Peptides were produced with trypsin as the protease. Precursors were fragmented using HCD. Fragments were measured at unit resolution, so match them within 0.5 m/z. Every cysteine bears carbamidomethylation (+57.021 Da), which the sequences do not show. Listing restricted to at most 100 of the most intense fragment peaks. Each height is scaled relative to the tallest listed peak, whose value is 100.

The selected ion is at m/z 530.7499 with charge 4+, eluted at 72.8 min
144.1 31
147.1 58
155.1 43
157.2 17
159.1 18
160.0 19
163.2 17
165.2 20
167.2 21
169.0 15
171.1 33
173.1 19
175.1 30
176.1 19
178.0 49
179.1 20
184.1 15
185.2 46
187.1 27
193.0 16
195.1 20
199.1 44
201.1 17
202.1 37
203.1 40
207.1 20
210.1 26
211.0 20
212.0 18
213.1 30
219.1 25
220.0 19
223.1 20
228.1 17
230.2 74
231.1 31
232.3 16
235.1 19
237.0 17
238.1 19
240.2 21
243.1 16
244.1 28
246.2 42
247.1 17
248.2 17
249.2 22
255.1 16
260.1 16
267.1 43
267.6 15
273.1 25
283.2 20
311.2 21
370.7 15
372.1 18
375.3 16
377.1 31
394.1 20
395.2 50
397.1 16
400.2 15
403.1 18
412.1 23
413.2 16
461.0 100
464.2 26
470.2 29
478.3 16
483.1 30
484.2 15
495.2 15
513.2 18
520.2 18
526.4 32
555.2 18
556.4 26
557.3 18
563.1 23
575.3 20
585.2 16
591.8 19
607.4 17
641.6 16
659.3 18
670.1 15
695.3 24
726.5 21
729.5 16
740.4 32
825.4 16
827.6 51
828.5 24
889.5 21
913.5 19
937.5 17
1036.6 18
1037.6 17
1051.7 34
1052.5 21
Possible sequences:
1. CSFCNAVVMSHGTLYFVK [confident, 99%]
Precursor mass error: +0.7 ppm
Bond coverage: 11 of 17
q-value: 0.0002
Precursor neutral mass: 2118.970 Da
Ions assigned: 147.1: y1 +K, 246.2: y2 +V, 556.4: y4 +YF, 827.6: y7 +GTL, 1051.7: y9 +SH, 591.8: y10 2+ +M, 641.6: y11 2+ +V, 248.2: b2 +CS, 395.2: b3 +F, 555.2: b4 +C, 740.4: b6 +NA, 230.2: b2-H2O, 726.5: b13 2+ or y13 2+, 828.5: y7 isotope, 1052.5: y9 isotope